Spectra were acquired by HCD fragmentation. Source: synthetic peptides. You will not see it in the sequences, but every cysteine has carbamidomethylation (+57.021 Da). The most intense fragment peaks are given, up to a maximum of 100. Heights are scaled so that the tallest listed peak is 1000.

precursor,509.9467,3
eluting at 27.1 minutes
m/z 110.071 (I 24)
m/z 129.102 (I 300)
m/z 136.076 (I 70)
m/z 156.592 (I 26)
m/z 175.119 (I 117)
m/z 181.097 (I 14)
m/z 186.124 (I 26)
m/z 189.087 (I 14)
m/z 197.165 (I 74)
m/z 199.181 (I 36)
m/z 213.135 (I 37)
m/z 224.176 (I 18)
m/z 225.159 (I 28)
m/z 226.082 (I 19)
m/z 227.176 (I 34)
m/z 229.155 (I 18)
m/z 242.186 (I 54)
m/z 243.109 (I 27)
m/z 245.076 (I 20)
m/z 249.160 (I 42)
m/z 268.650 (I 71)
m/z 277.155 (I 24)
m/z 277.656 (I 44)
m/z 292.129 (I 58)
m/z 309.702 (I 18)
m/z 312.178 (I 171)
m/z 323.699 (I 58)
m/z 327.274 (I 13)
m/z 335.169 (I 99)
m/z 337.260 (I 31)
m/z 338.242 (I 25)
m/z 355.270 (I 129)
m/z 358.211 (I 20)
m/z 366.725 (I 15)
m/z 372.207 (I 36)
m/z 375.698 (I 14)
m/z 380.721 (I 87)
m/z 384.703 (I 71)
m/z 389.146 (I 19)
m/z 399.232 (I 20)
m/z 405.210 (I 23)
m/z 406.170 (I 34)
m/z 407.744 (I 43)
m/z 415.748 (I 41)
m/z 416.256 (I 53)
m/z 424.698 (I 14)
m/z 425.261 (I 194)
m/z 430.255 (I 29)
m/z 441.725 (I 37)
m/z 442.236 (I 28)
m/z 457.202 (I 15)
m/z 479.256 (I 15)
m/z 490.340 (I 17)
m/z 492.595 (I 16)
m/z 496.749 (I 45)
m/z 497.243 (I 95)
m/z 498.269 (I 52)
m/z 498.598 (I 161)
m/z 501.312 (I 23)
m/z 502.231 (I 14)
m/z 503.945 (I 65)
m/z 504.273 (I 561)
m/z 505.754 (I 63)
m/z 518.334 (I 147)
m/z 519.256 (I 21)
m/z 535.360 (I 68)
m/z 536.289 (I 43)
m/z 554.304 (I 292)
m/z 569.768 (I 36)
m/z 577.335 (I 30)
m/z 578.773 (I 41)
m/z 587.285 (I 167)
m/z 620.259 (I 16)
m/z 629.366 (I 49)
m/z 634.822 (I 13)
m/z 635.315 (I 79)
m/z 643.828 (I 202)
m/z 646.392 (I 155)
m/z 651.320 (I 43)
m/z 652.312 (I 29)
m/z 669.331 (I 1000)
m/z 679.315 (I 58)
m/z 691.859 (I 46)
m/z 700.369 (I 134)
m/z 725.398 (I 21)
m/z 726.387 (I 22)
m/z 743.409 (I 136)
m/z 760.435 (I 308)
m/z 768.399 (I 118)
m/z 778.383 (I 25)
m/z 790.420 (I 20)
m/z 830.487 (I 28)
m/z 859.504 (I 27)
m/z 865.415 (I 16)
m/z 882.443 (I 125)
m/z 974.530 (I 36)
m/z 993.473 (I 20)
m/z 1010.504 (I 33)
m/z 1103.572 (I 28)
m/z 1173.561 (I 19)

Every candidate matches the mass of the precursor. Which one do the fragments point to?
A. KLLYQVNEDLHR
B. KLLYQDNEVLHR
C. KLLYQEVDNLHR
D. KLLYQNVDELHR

Answer D: KLLYQNVDELHR. Matched b and y ions stand at 23 for A, 19 for B, 19 for C and 30 for D.

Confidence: 99%
Identified fragments:
- y5, 669.33
- precursor-17^3, 504.27
- b6, 760.44
- y4, 554.30
- y10^2, 643.83
- y3, 425.26
- y2, 312.18
- y9^2, 587.29
- b5, 646.39
- b4, 518.33
- b6-17, 743.41
- y11^2, 700.37
- b3, 355.27
- y7, 882.44
- y6, 768.40
- y1, 175.12
- y5^2, 335.17
- y8-17^2, 497.24
- b6^2, 380.72
- y10-17^2, 635.32
- y6^2, 384.70
- y4-18^2, 268.65
- immonium Y, 136.08
- precursor-18^3, 503.95
- y8^2, 505.75
- int YQ, 292.13
- b5^2, 323.70
- b2, 242.19
- b5-17, 629.37
- y11-17^2, 691.86
- y8-18^2, 496.75
- y4^2, 277.66
- y4-18, 536.29
- y5-18, 651.32
- int LY-28, 249.16
- y9-17^2, 578.77
- y3^2, 213.14
- y7^2, 441.73
- b8, 974.53
- int LL-28, 199.18
- b6-17^2, 372.21
- int YQN, 406.17
- int LL, 227.18
- y8, 1010.50
- b3-18, 337.26
- b7^2, 430.26
- b9, 1103.57
- b2-17, 225.16
- b7, 859.50
- int QN, 243.11
- y2^2, 156.59
- b3-17, 338.24
- immonium H, 110.07
- int LY, 277.16
- b4-17, 501.31
- int LYQ, 405.21
- int LYQN, 519.26
- int DE, 245.08
- y8-17, 993.47
- y9, 1173.56
- b2-18, 224.18
- a4, 490.34
- y7-17, 865.42
- int QNVD, 457.20
- b8-17^2, 479.26
- y6-18^2, 375.70
- a3, 327.27
- y10-18^2, 634.82